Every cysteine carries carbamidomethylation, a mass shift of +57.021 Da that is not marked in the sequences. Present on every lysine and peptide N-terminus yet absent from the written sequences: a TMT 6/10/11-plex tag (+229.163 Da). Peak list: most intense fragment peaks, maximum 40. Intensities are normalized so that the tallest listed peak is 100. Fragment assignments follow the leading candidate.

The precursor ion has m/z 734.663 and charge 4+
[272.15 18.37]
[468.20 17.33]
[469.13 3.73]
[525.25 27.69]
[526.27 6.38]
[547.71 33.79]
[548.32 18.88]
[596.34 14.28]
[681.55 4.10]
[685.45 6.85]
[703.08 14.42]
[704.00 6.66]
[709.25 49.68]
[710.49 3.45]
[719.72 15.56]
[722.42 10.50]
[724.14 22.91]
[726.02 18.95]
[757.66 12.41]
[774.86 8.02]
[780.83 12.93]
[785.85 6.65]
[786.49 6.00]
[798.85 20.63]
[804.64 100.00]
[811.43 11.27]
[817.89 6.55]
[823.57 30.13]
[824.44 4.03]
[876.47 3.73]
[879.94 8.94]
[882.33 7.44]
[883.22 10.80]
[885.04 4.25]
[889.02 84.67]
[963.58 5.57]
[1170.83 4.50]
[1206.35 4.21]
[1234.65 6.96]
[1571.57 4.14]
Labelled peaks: {"y2": 272.15, "y4": 468.20, "y5": 525.25, "y6": 596.34, "y8": 811.43, "y9": 882.33, "b6^2": 547.71, "b10^2": 722.42, "b11^2": 757.66, "b12^2": 785.85, "b14^2": 885.04, "b15^2": 963.58, "b16^3": 685.45, "b17^3": 709.25, "b19^2": 1170.83, "b19^3": 780.83, "b20^2": 1206.35, "b20^3": 804.64, "b21^2": 1234.65, "b21^3": 823.57, "b23^3": 889.02, "y14-18^2 or b17-18^3": 703.08, "y4+i": 469.13, "y5+i": 526.27}
Match: QGPPQKPPGPAGPTR(cit)QASQAGPVPR
How sure: 0.40
Alternative assignments: Q(deam)GPPQKPPGPAGPTRQASQAGPVPR, 0.30; QGPPQ(deam)KPPGPAGPTRQASQAGPVPR, 0.15; something unlisted, 0.15
Source protein: Synapsin-1 (SYN1, P17600)
Protein positions: 588-612
Protein's organism: Homo sapiens
Measured neutral mass: 2934.623 Da

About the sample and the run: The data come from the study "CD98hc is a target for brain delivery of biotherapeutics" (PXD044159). Sample source (organism): Homo sapiens. Enzyme: trypsin. Fragmentation: CID; instrument: Orbitrap Fusion. Fragment m/z values are accurate only to about 0.5.